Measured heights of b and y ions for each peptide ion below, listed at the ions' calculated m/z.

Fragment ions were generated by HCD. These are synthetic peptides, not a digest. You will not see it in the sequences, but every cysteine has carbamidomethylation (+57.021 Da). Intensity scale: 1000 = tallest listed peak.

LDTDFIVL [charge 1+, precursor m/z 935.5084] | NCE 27
229.118 80 b2
231.170 41 y2
330.166 81 b3
344.254 8 y3
445.193 279 b4
592.261 1000 b5
705.345 444 b6
804.414 131 b7

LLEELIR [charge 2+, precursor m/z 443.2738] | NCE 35
175.119 219 y1
227.175 165 b2
288.203 53 y2
401.287 113 y3
485.261 32 b4
530.330 245 y4
659.372 1000 y5
772.456 307 y6

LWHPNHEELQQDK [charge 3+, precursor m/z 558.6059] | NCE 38
147.113 828 y1
262.140 843 y2
300.171 339 b2
316.174 14 y5^2
390.198 481 y3
393.196 97 b6^2
437.230 1000 b3
457.717 104 b7^2
513.746 652 y8^2
518.257 301 y4
522.238 220 b8^2
570.768 259 y9^2
578.780 27 b9^2
619.294 686 y10^2
631.341 520 y5
642.810 19 b10^2
648.325 76 b5
687.823 132 y11^2
760.384 476 y6
785.384 60 b6
889.426 453 y7
1026.485 376 y8
1043.469 52 b8
1140.528 151 y9
1156.553 27 b9
1237.581 261 y10